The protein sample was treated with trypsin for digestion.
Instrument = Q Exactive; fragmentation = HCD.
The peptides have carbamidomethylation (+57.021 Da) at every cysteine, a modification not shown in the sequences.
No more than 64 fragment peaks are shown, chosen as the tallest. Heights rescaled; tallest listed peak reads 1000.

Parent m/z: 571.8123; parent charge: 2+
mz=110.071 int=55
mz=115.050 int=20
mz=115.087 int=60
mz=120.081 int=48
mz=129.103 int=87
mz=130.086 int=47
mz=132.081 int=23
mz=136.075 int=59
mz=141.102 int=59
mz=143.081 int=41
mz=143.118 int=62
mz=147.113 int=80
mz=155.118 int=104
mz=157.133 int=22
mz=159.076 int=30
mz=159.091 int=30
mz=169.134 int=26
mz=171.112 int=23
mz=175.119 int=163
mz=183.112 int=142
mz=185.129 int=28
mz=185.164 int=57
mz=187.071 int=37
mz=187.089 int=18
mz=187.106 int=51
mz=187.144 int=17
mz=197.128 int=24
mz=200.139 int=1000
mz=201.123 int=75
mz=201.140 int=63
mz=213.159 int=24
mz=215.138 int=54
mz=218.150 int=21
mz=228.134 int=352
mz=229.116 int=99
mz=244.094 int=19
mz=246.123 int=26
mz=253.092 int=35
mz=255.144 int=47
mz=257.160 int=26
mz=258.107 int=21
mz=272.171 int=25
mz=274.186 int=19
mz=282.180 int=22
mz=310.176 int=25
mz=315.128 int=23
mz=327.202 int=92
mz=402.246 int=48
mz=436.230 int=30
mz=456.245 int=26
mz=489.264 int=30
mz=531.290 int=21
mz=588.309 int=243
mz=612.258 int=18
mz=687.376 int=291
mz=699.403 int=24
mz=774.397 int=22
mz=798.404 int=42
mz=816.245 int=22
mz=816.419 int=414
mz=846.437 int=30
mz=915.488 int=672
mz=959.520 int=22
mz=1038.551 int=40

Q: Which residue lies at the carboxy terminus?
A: R, arginine.

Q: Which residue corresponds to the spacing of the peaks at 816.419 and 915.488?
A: The separation is 99.069, consistent with valine (V) at residue mass 99.068.

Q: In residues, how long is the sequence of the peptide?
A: Residues: 10.

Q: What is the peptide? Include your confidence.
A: NIVEVGEQVR [confident]

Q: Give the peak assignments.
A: 175.119 = y(1) +R | 274.186 = y(2) +V | 402.246 = y(3) +Q | 531.290 = y(4) +E | 588.309 = y(5) +G | 687.376 = y(6) +V | 816.419 = y(7) +E | 915.488 = y(8) +V | 228.134 = b(2) +NI | 327.202 = b(3) +V | 456.245 = b(4) +E | 257.160 = y(2)-NH3 | 798.404 = y(7)-H2O | 310.176 = b(3)-NH3 | 200.139 = a(2) | 159.076 = int(GE-CO) | 185.164 = int(IV-CO) | 187.071 = int(GE) | 201.123 = int(VE-CO) | 213.159 = int(IV) | 229.116 = int(VE) | 258.107 = int(EQ) | 315.128 = int(GEQ)

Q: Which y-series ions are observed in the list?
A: y1, y2, y3, y4, y5, y6, y7 and y8.